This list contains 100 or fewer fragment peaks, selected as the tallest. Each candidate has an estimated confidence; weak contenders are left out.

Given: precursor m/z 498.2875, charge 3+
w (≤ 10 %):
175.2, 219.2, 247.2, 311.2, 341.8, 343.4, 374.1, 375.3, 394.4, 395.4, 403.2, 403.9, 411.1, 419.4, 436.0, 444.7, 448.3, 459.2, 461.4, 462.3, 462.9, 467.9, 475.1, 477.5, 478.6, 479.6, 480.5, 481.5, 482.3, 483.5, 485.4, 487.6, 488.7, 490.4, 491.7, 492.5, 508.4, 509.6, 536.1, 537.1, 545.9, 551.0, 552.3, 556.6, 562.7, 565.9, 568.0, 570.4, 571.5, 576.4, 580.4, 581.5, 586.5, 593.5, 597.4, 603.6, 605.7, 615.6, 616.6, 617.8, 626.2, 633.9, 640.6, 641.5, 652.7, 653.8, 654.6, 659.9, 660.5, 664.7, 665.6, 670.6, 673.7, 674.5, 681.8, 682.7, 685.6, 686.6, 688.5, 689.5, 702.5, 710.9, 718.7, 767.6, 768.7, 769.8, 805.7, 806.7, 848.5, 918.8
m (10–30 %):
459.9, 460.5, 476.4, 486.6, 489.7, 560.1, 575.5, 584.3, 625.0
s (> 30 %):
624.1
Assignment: HGLPVTSILVTEAR
Confidence: almost certain
Monoisotopic mass: 1491.8409 Da
Intensity explained: 43%
Backbone bonds with an ion: 5 of 13
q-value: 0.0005
Protein: Protoporphyrinogen oxidase (SELMODRAFT_103055, D8RWD9)
Position in protein: 98-111
Species: Selaginella moellendorffii
Precursor neutral mass: 1491.841 Da
Order not fixed by the main ion series: H1-I8, A13-R14
Explained peaks:
  375.3 y3
  394.4 b8-H2O²⁺
  459.9 b9²⁺
  476.4 y4
  477.5 y4 M+1
  486.6 y9-H2O²⁺
  509.6 b10²⁺
  560.1 b11²⁺
  575.5 y5
  576.4 y5 M+1
  615.6 b12-H2O²⁺
  624.1 b12²⁺
  688.5 y6
  689.5 y6 M+1

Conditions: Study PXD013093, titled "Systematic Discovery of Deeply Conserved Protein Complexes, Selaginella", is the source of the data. Taxon: Selaginella moellendorffii. Sample details: run type: fraction series; material: green tissue; extract: native protein extract, size exclusion chromatography; fraction: SEC fraction 20. Cleaved with trypsin. Acquired on Orbitrap Fusion Lumos. Fragment masses are of low resolution, good to about 0.5 m/z.